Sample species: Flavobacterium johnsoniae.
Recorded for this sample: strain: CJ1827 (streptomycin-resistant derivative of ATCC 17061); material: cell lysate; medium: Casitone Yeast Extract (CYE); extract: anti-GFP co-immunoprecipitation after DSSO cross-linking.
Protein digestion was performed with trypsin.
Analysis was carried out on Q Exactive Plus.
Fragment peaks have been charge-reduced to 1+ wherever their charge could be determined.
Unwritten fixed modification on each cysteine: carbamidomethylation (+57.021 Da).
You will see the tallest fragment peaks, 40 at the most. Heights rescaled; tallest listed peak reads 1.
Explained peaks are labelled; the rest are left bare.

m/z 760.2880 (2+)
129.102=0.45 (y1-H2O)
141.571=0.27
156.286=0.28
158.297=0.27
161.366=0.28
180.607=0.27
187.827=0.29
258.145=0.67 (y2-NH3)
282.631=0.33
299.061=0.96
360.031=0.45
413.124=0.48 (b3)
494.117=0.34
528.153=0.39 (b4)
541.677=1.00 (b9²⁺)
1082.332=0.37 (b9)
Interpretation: DCHDCDHAAYQK 0.90
Mods: only the fixed ones
Formula: C60H86N20O23S2
Precursor mass error: -0.1 ppm
Intensity explained: 47%
Cleavages seen: 3 of 11
Source protein: Tetratricopeptide repeat protein (SAMN05444388_109159, A0A1M5S7X6)
Position in protein: 609-620
Neutral mass: 1518.561 Da